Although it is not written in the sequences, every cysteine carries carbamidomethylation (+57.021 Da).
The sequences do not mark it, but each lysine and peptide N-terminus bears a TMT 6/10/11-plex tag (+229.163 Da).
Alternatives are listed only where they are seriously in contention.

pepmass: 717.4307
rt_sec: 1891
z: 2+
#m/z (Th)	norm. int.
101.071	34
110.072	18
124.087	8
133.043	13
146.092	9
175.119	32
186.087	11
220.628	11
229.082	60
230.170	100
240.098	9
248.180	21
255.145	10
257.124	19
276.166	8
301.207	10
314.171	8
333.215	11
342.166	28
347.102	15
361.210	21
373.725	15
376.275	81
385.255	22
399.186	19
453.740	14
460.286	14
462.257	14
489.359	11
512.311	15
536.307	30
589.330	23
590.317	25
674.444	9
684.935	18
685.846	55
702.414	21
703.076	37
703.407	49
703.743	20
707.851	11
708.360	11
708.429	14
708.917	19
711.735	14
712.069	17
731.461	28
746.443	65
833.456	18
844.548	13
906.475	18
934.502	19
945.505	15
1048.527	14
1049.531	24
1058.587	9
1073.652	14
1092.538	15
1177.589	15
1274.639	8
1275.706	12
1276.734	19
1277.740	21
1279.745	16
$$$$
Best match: MTQLGGQIK
ID confidence: 0.99
PTMs: only the fixed ones; Elemental formula: C57[13C]8H114N14[15N]2O17S; Matched intensity: 34%; Backbone bonds with an ion: 7 of 8; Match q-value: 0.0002
Annotated peaks: y1 (376.275), y2 (489.359), y4 (674.444), y5 (731.461), y6 (844.548), y8 (1073.652), b1 (361.210), b2 (462.257), b3 (590.317), b4 (703.407), b7 (945.505), b8 (1058.587), a1 (333.215), parent-H2O++ (708.429), parent-NH3++ (708.917), imm Q (101.071), whole tag (230.170)

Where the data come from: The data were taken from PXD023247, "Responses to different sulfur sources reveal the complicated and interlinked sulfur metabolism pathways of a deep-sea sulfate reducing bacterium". The material is from Oceanidesulfovibrio marinus. The peptides result from digestion with trypsin. Data were collected with HCD fragmentation on Q Exactive Plus.